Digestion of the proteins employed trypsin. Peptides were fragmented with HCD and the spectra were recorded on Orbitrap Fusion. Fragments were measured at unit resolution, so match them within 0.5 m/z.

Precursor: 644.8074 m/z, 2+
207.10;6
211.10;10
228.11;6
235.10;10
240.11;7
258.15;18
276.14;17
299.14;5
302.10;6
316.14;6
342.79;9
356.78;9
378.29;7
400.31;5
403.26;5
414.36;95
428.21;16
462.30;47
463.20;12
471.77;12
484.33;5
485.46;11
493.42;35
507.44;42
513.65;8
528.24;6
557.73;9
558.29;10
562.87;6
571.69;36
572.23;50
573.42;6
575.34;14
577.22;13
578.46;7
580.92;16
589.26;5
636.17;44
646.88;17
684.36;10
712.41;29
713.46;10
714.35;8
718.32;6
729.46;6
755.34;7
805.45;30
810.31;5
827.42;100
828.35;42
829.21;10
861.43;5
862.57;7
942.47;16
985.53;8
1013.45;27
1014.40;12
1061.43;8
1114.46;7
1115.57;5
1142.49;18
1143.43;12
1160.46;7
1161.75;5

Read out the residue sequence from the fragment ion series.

The precursor at m/z 644.8074 with charge 2+ has a neutral mass of 1287.600 Da.

y series, C-terminal end first, starting from the mass of water plus a proton (19.018):
y2 276.14: +257.12 = perhaps A + W, or E + K/Q, or R + T (order unknown)
y3 462.30: +186.16 = W
y4 577.22: +114.92 = D
y6 861.43: +284.21 = perhaps F + H, or H + M(+15.99), or K/Q + R (order unknown)
y8 1061.43: +200.00 = perhaps A + E, or C + P, or L/I + S, or T + V (order unknown)
From the final y ion to the whole peptide (MH+): 227.18 = perhaps A + R, or K/Q + V, or L/I + N (order unknown)

b series, reading in from the N-terminus, initial value a proton (1.007):
b2 228.11: +227.10 = perhaps A + R, or K/Q + V, or L/I + N (order unknown)
b3 299.14: +71.03 = A
b4 428.21: +129.07 = E
b5 575.34: +147.13 = F
b6 712.41: +137.07 = H
b7 827.42: +115.01 = D
b8 1013.45: +186.03 = W
b9 1142.49: +129.04 = E
Taking water and the last b ion from MH+ leaves 128.11 = K/Q

Sequence with mass gaps: <227.10>AEFHDWE(K/Q).

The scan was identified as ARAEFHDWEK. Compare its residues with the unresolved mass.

AR weighs 227.138, for the gap of 227.10.
The peptide's calculated mass is 1287.600 Da.

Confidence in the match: 99%
Labelled peaks: 211.10 [b2-NH3]; 228.11 [b2]; 258.15 [y2-H2O]; 276.14 [y2]; 299.14 [b3]; 356.78 [b6++]; 400.31 [a4]; 414.36 [b7++]; 428.21 [b4]; 462.30 [y3]; 463.20 [y3 isotope]; 507.44 [b8++]; 558.29 [b5-NH3]; 572.23 [b9++]; 575.34 [b5]; 577.22 [y4]; 636.17 [precursor-H2O++]; 684.36 [a6]; 712.41 [b6]; 713.46 [b6 isotope]; 810.31 [b7-NH3]; 827.42 [b7]; 828.35 [b7 isotope]; 861.43 [y6]; 985.53 [a8]; 1013.45 [b8]; 1014.40 [b8 isotope]; 1061.43 [y8]; 1114.46 [a9]; 1142.49 [b9]; 1143.43 [b9 isotope]